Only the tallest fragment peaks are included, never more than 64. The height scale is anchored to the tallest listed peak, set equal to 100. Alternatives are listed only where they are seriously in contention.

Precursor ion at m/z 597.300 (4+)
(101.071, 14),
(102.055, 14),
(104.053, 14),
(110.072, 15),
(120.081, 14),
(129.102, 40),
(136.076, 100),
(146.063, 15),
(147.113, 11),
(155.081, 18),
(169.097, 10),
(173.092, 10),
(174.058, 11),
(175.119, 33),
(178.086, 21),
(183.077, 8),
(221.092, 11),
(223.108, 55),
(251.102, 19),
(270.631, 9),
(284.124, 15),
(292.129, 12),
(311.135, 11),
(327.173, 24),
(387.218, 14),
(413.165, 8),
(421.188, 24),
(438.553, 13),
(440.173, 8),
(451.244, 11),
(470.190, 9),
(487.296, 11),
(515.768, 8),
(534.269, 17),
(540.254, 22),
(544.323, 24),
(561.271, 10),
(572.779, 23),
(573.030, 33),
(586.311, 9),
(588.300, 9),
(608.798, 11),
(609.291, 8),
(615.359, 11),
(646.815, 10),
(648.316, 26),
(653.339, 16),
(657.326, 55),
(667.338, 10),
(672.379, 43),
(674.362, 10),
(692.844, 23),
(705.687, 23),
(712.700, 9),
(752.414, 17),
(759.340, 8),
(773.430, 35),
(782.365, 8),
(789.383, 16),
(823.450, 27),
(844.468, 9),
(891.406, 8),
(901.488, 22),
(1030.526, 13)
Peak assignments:
y1 +R	175.119
y4 +PSK	487.296
y5 +G	544.323
y6 +A	615.359
y7 +G	672.379
y8 +T	773.430
y8 2+	387.218
y9 +A	844.468
y10 +G	901.488
y10 2+	451.244
y11 +E	1030.526
y11 2+	515.768
y13 2+ +GE	608.798
y14 2+ +P	657.326
y14 3+	438.553
y15 2+ +A	692.844
y22 3+	712.700
b2 +YS	251.102
y14-H2O 2+	648.316
a2	223.108
internal PG	155.081
internal PA	169.097
internal AT	173.092
internal PGE	284.124
internal PGEE	413.165
internal PGEEG	470.190
internal PAYAH	540.254
internal PAYAHL	653.339
imm E	102.055
imm H	110.072
imm Y	136.076
Peptide matches: {"YSPAYAHLVAPGEEGATGAGPSKR": "99%"}
Modified residues: none; Explained intensity: 58%; Bonds covered: 13 of 23; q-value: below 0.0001; From protein: Peroxisomal targeting signal 1 receptor (Pex5, O09012); Species: Mus musculus; Order taken from the database: Y1-S2, P3-V9, G12-E13, P21-K23

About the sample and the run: Organism of origin: Mus musculus. Conditions of this sample: genotype: wild type; material: kidney; extract: integral membrane fraction (carbonate-extracted); time: adult. enzyme=trypsin.